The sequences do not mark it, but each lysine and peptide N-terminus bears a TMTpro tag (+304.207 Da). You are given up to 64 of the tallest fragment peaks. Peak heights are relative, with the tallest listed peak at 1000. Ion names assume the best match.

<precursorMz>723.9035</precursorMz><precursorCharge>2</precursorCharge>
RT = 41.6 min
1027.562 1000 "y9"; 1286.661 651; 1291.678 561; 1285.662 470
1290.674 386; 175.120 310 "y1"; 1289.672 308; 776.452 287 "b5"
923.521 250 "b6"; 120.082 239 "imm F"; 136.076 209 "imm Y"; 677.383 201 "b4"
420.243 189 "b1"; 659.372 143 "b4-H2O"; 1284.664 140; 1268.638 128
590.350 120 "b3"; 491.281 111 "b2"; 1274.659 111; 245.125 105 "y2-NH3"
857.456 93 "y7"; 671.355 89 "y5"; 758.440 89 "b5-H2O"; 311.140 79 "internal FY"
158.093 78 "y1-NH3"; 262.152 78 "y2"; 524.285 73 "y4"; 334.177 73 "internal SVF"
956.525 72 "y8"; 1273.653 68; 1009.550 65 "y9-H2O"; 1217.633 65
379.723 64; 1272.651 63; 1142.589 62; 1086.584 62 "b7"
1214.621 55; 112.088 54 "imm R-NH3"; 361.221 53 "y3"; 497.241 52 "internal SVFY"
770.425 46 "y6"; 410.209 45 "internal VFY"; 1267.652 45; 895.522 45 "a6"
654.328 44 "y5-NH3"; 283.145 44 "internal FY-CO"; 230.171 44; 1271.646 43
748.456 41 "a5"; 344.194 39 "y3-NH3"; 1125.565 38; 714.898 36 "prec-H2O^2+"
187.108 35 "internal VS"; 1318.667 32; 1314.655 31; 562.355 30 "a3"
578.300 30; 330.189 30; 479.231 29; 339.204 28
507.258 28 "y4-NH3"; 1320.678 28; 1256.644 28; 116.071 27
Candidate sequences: {"DAVSVFYVSR": "secure"}
Mods: only the fixed ones | Chemical formula: C60[13C]7H104N14[15N]2O19 | Calculated mass: 1445.7839 Da | Intensity explained: 56% | Cleavages seen: 9 of 9 | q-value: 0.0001 | Source protein: Long-chain fatty acid transport protein 2 (Slc27a2, O35488) | Position in protein: 175-184 | Organism: Mus musculus | Precursor neutral mass: 1445.792 Da | Order taken from the database: none

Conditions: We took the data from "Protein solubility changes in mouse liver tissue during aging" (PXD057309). In terms of species, the sample is from Mus musculus. Experimental condition: run type: fraction series; material: liver; fraction: 48. Proteolysis: trypsin. Acquisition: HCD on Orbitrap Exploris 480.